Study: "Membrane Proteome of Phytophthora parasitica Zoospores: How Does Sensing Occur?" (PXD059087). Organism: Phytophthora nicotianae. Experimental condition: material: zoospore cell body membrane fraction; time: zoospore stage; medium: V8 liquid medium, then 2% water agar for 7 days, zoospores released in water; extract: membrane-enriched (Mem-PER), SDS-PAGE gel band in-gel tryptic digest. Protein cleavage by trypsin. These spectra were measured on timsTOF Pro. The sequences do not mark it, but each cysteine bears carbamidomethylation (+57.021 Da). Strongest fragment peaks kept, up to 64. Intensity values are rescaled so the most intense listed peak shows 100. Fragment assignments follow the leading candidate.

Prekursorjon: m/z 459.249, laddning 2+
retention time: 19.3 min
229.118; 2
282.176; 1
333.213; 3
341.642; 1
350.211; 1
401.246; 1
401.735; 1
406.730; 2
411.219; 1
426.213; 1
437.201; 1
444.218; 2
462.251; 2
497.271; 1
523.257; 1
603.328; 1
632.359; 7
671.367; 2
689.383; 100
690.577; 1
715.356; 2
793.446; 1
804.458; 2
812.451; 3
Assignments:
y3: 333.213
y4: 462.251
y6: 632.359
y7: 689.383
y8^2: 401.735
b2: 229.118
y7-H2O: 671.367
Rank 1: DIGGLESVK
Confidence in the match: 99%
Share of listed intensity explained: 83%; Bonds covered: 5 of 8; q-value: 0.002; Precursor neutral mass: 916.483 Da; Stretches of unproven order: G4-L5, S7-K9